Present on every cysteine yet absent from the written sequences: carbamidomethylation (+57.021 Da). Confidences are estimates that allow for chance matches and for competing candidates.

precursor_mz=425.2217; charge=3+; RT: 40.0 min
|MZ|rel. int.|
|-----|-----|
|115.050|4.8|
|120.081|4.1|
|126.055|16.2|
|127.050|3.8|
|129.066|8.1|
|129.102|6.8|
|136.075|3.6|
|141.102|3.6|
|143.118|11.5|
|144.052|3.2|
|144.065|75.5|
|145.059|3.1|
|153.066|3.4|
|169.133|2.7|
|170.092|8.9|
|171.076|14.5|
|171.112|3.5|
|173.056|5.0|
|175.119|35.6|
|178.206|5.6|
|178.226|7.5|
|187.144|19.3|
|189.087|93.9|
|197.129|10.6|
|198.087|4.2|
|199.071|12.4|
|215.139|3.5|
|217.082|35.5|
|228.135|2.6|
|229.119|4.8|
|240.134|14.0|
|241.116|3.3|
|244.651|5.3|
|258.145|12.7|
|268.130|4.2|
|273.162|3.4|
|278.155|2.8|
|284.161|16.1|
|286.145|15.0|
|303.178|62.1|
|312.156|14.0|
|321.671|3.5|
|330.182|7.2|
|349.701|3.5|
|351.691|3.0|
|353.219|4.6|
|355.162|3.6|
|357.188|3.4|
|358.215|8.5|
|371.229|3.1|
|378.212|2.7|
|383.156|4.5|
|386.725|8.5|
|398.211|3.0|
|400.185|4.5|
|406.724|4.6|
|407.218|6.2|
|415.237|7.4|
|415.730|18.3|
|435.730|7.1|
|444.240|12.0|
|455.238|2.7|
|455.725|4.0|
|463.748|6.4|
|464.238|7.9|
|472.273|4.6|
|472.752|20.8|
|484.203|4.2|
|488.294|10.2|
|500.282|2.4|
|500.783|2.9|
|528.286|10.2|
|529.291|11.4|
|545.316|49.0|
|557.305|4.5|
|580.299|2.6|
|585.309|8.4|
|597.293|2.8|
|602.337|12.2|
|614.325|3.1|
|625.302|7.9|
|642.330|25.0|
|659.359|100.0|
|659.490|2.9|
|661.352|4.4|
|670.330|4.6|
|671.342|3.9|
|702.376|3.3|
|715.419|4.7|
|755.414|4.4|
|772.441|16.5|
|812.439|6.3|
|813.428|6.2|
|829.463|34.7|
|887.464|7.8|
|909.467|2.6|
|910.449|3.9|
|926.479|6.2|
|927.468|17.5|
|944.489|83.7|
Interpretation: ESLDAVNVRDR
Assignment confidence: likely, 70%
Other candidates: ELSDAVNVRDR - unlikely, 5%
These differ by one swap of neighbours.
Measured neutral mass: 1272.643 Da
Identified fragments for the leading candidate:
internal-AV-CO: 143.118
internal-AV: 171.112
y1: 175.119
a2: 189.087
b2-H2O: 199.071
b2: 217.082
internal-LD: 229.119
y4^2+: 273.162
b3-H2O: 312.156
y5-NH3^2+: 321.671
y5^2+: 330.182
internal-DAVN: 400.185
y7-NH3^2+: 406.724
y7^2+: 415.237
y8-H2O^2+: 463.748
y8-NH3^2+: 464.238
y8^2+: 472.752
y4-NH3: 528.286
y9^2+: 529.291
y4: 545.316
b6-H2O: 597.293
y5-NH3: 642.330
y5: 659.359
y7-NH3: 812.439
y7: 829.463
y8-H2O: 926.479
y8-NH3: 927.468
y8: 944.489

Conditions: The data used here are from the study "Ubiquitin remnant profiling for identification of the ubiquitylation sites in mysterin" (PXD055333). The origin of the sample is Homo sapiens. Cleaved with trypsin. Fragment spectra were generated by HCD and measured on Orbitrap Fusion Lumos.